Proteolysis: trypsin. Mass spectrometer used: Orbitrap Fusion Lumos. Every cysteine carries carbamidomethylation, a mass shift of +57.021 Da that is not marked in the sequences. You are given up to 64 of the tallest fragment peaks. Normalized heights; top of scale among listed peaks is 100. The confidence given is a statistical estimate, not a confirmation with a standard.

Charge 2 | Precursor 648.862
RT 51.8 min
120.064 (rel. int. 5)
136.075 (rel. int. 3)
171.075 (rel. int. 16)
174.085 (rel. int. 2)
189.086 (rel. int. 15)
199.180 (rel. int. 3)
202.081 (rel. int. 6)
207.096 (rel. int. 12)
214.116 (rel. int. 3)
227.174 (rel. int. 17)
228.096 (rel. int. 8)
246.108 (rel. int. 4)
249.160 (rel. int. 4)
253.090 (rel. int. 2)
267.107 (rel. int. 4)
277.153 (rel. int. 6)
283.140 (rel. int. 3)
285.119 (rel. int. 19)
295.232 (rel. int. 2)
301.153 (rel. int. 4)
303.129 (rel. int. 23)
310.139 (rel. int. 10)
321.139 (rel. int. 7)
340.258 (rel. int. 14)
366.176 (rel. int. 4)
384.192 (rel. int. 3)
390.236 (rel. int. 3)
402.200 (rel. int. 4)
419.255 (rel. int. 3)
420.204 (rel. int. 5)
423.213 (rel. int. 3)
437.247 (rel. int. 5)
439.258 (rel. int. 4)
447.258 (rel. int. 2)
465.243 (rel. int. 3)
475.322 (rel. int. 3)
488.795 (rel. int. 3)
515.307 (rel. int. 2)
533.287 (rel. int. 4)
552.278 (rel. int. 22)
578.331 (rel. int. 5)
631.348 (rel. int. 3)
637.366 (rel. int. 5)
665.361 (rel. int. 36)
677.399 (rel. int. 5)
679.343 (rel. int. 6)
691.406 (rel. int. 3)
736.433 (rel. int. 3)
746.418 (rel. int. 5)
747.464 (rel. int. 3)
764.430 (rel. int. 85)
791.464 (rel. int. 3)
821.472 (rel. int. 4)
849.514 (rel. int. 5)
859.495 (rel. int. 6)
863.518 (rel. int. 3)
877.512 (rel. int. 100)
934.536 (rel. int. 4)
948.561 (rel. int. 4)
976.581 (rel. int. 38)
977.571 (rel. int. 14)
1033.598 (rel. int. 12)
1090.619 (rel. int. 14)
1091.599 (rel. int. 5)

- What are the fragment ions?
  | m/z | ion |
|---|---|
| 120.06 | y1 |
| 207.10 | y2 |
| 321.14 | y4 |
| 420.20 | y5 |
| 533.29 | y6 |
| 437.25 | b4 |
| 552.28 | b5 |
| 665.36 | b6 |
| 764.43 | b7 |
| 877.51 | b8 |
| 439.26 | b8 2+ |
| 976.58 | b9 |
| 488.80 | b9 2+ |
| 1033.60 | b10 |
| 1090.62 | b11 |
| 189.09 | y2-H2O |
| 246.11 | y3-H2O |
| 303.13 | y4-H2O |
| 402.20 | y5-H2O |
| 746.42 | b7-H2O |
| 859.50 | b8-H2O |
| 637.37 | a6 |
| 736.43 | a7 |
| 849.51 | a8 |
| 202.08 | internal GGS |
| 214.12 | internal VGG |
| 253.09 | internal HD |
| 366.18 | internal IHD |
| 465.24 | internal VIHD |

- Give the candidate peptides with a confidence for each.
  SVIHDIVLVGGST, 99%

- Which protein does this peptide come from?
  Heat shock 70 kDa protein cognate 4 (Hsc70-4, P11147), residues 329 to 341.

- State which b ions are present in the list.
  b4, b5, b6, b7, b8, b9, b10 and b11.

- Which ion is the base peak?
  It is b8 at m/z 877.512: the first 8 residues (SVIHDIVL), charge 1+.

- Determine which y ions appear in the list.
  y1, y2, y4, y5 and y6.